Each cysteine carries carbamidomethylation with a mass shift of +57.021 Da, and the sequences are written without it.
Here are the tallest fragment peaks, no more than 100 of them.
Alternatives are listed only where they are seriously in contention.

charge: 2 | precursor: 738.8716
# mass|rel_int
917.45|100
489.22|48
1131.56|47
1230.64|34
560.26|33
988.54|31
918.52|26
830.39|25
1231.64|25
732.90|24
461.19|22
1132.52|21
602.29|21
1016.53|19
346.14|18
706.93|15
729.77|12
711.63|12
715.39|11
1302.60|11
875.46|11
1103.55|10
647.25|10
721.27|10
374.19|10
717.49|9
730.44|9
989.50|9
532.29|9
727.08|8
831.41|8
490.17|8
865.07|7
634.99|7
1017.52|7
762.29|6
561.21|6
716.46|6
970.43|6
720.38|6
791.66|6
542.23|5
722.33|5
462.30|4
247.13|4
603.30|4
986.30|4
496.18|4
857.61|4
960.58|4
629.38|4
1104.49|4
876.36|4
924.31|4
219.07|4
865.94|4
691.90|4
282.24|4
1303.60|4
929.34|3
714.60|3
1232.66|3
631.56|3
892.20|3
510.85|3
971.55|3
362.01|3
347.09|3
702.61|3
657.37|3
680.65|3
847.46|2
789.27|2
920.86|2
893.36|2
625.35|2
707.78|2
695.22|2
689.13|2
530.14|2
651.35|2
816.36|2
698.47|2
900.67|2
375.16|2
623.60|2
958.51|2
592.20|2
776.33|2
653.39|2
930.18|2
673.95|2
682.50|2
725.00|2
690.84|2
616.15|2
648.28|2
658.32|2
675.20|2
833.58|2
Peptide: M(ox)VVDVSDLLDQAR
Assignment confidence: 0.99
Molecular formula: C61H105N17O23S
Explained intensity: 70%
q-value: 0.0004
Neutral mass: 1475.729 Da
Specificity: one end was not made by the enzyme
Stretches of unproven order: M1-V2, Q11-A12
Interpreted peaks: y3 374.19, y4 489.22, y5 602.29, y6 715.39, y7 830.39, y8 917.45, y9 1016.53, y10 1131.56, y11 1230.64, b2 247.13, b3 346.14, b4 461.19, b5 560.26, b6 647.25, b7 762.29, b8 875.46, b9 988.54, b10 1103.55, b12 1302.60, b5-H2O 542.23, b6-H2O 629.38, b9-H2O 970.43, a2 219.07, a5 532.29, prec-H2O++ 729.77, y3 isotope 375.16, b4 isotope 462.30, y4 isotope 490.17, b5 isotope 561.21, y5 isotope 603.30, b6 isotope 648.28, y6 isotope 716.46, y7 isotope 831.41, b8 isotope 876.36, y8 isotope 918.52, b9-H2O isotope 971.55, b9 isotope 989.50, y9 isotope 1017.52, b10 isotope 1104.49, y10 isotope 1132.52, b12 isotope 1303.60

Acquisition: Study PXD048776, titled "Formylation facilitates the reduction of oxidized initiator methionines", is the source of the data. Taxonomy: Escherichia coli. Conditions of this sample: method: C18 nanoLC, Orbitrap Fusion Lumos, positive mode, DDA CID. For digestion, trypsin was used. Spectra were acquired by CID fragmentation. MS2 resolution: low (0.5 m/z tolerance).